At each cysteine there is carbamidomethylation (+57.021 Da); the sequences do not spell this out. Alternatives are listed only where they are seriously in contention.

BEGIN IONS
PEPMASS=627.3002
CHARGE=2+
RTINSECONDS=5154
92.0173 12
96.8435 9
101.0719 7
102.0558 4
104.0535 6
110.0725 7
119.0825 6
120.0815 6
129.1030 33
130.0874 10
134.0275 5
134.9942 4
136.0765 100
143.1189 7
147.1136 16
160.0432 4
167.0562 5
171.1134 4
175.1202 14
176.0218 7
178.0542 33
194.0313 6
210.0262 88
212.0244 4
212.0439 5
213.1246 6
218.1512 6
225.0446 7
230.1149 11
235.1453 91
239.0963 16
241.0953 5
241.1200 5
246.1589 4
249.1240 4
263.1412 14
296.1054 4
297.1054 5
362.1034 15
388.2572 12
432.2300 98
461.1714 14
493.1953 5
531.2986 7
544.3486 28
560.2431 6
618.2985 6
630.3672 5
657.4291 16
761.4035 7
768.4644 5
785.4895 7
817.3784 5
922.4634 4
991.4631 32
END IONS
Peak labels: 147.11 -> y1 +K; 432.23 -> y4 +PGM; 531.30 -> y5 +V; 630.37 -> y6 +V; 761.40 -> y7 +M; 991.46 -> y9 +DD; 263.14 -> b2 +YV; 493.20 -> b4 +DD; 129.10 -> y1-H2O; 130.09 -> y1-NH3; 235.15 -> a2; 618.30 -> precursor-H2O^2; 362.10 -> int. DDM; 461.17 -> int. VDDM; 104.05 -> immonium M; 136.08 -> immonium Y
Best candidate: YVDDMVVPGMK, probability 99%
Modified residues: none
Molecular formula: C55H88N12O17S2
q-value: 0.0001
Neutral mass: 1252.586 Da

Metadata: Proteins were proteolysed with trypsin. Analysis was carried out on Q Exactive.